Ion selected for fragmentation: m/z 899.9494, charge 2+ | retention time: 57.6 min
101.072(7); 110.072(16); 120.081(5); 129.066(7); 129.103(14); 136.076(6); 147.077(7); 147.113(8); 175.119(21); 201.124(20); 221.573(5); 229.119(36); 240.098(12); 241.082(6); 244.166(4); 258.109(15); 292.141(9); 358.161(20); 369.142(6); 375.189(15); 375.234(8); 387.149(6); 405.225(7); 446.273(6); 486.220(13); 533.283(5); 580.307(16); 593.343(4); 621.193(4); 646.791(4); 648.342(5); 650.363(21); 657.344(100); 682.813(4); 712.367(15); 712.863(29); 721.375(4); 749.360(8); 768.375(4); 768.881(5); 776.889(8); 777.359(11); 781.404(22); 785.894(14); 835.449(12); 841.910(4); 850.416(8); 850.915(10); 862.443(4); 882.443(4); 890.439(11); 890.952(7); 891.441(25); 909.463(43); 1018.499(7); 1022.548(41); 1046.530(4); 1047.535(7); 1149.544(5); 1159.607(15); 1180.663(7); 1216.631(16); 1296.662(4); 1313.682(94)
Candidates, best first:
1. VEEQPGHLQMGFASIR 99%
Chemical formula: C78H123N23O24S; Share of listed intensity explained: 86%; Protein match: MICOS complex subunit MIC27 (APOOL, Q6UXV4); Location: 54-69; Species: Homo sapiens
Assigned peaks: y1 = 175.12 | y3 = 375.23 | y4 = 446.27 | y5 = 593.34 | y6 = 650.36 | y7 = 781.40 | y8 = 909.46 | y9 = 1022.55 | y10 = 1159.61 | y10^2 = 580.31 | y11 = 1216.63 | y12 = 1313.68 | y12^2 = 657.34 | y13^2 = 721.38 | y14^2 = 785.89 | y15^2 = 850.42 | b2 = 229.12 | b3 = 358.16 | b4 = 486.22 | b7 = 777.36 | b8 = 890.44 | b9 = 1018.50 | b10 = 1149.54 | y12-NH3 = 1296.66 | y12-H2O^2 = 648.34 | y13-H2O^2 = 712.37 | y13-NH3^2 = 712.86 | y14-H2O^2 = 776.89 | y15-NH3^2 = 841.91 | a2 = 201.12 | a7 = 749.36 | a8 = 862.44 | precursor-H2O^2 = 890.95 | precursor-NH3^2 = 891.44 | internal-EQ-H2O = 240.10 | internal-EQ = 258.11 | internal-PGH = 292.14 | internal-EEQ-H2O = 369.14 | internal-EEQ = 387.15 | internal-PGHL = 405.23 | internal-PGHLQ = 533.28 | imm Q = 101.07 | imm H = 110.07 | imm F = 120.08 | y15^2 iso1 = 850.92

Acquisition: Organism of origin: Homo sapiens. Sample conditions: material: bladder tissue; method: LC-MS/MS, Q Exactive HF. Fragmentation was carried out by HCD.